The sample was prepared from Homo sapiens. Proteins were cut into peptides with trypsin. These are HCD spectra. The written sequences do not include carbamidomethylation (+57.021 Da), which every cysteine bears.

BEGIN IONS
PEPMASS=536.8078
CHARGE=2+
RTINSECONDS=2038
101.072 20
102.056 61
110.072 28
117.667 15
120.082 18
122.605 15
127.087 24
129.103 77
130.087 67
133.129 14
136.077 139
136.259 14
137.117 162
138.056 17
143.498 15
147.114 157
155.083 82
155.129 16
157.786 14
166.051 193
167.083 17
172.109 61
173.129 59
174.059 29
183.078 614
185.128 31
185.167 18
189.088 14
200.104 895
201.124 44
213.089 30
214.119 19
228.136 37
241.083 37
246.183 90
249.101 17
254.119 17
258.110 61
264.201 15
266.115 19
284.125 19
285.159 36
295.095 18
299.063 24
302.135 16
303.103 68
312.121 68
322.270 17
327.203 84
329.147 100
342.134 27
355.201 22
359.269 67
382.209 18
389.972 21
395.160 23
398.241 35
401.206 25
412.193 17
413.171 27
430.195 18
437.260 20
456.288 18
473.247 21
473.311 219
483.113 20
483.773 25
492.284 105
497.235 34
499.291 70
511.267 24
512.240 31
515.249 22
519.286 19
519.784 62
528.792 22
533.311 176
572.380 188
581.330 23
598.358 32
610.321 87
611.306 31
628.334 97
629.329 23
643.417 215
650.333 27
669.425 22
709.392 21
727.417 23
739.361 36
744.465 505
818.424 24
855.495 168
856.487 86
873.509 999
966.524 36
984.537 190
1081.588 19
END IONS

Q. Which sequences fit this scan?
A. AQETAVNLVK, very strong, 99%

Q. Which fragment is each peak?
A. 101.072 (immonium Q), 102.056 (immonium E), 129.103 (y1-H2O), 130.087 (y1-NH3), 147.114 (y1), 172.109 (a2), 183.078 (b2-NH3), 200.104 (b2), 214.119 (internal VN), 228.136 (internal NL), 246.183 (y2), 258.110 (internal QE), 284.125 (internal ETA-H2O), 285.159 (internal AVN), 302.135 (internal ETA), 312.121 (b3-NH3), 327.203 (internal VNL), 329.147 (b3), 359.269 (y3), 398.241 (internal AVNL), 401.206 (internal ETAV), 413.171 (b4-NH3), 430.195 (b4), 437.260 (y8^2), 456.288 (y4-NH3), 473.311 (y4), 492.284 (y9-H2O^2), 572.380 (y5), 643.417 (y6), 744.465 (y7), 855.495 (y8-H2O), 856.487 (y8-NH3), 873.509 (y8), 984.537 (y9-NH3)